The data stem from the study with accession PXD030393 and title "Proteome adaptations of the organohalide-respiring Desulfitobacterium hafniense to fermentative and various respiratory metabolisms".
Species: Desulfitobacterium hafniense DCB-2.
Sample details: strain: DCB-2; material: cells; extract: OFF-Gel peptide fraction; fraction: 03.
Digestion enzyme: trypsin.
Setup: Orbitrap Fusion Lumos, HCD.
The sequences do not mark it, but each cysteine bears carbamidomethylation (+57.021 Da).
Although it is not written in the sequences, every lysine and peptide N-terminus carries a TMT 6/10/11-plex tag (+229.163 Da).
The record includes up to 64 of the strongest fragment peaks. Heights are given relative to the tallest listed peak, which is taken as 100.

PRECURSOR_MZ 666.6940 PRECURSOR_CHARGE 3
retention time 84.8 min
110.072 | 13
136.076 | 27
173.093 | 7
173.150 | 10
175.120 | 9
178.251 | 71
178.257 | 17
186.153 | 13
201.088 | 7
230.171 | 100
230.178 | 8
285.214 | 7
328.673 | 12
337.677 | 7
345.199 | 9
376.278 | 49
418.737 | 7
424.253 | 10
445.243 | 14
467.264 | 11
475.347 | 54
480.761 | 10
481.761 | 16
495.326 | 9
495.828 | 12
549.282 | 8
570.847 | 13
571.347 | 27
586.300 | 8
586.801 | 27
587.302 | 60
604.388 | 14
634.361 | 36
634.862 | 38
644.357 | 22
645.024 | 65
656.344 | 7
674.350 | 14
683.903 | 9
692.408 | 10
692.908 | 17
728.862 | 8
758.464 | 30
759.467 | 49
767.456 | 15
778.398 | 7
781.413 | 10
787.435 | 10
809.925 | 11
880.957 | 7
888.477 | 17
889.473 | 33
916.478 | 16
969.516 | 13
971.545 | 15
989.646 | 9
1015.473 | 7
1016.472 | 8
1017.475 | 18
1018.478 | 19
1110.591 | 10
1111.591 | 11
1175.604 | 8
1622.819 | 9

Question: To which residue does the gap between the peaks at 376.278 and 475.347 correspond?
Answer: The observed gap, 99.069, agrees with the residue mass of valine (V), 99.068.

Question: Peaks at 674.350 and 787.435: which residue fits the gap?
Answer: The spacing of 113.085 matches leucine or isoleucine (L/I), whose residue mass is 113.084.

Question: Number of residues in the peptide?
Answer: 13 amino acid residues.

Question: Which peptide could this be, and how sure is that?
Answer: HGYSLELSDYEVK
Confidence in the match: 0.99

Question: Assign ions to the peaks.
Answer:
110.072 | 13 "immonium H"
136.076 | 27 "immonium Y"
173.093 | 7 "n/a"
173.150 | 10 "n/a"
175.120 | 9 "n/a"
178.251 | 71 "n/a"
178.257 | 17 "n/a"
186.153 | 13 "n/a"
201.088 | 7 "n/a"
230.171 | 100 "tag ion"
230.178 | 8 "n/a"
285.214 | 7 "n/a"
328.673 | 12 "b4-H2O++"
337.677 | 7 "b4++"
345.199 | 9 "n/a"
376.278 | 49 "y1"
418.737 | 7 "n/a"
424.253 | 10 "b2"
445.243 | 14 "n/a"
467.264 | 11 "n/a"
475.347 | 54 "y2"
480.761 | 10 "n/a"
481.761 | 16 "n/a"
495.326 | 9 "n/a"
495.828 | 12 "n/a"
549.282 | 8 "n/a"
570.847 | 13 "n/a"
571.347 | 27 "n/a"
586.300 | 8 "n/a"
586.801 | 27 "n/a"
587.302 | 60 "n/a"
604.388 | 14 "y3"
634.361 | 36 "n/a"
634.862 | 38 "n/a"
644.357 | 22 "n/a"
645.024 | 65 "n/a"
656.344 | 7 "b4-H2O"
674.350 | 14 "b4"
683.903 | 9 "n/a"
692.408 | 10 "n/a"
692.908 | 17 "n/a"
728.862 | 8 "n/a"
758.464 | 30 "n/a"
759.467 | 49 "n/a"
767.456 | 15 "y4"
778.398 | 7 "n/a"
781.413 | 10 "n/a"
787.435 | 10 "b5"
809.925 | 11 "n/a"
880.957 | 7 "n/a"
888.477 | 17 "a6"
889.473 | 33 "n/a"
916.478 | 16 "b6"
969.516 | 13 "y6"
971.545 | 15 "n/a"
989.646 | 9 "n/a"
1015.473 | 7 "n/a"
1016.472 | 8 "n/a"
1017.475 | 18 "n/a"
1018.478 | 19 "n/a"
1110.591 | 10 "n/a"
1111.591 | 11 "n/a"
1175.604 | 8 "n/a"
1622.819 | 9 "n/a"

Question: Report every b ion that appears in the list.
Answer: b2, b4, b5 and b6.

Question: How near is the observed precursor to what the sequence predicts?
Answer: Calculated m/z 666.6910 implies an error of +4.5 ppm.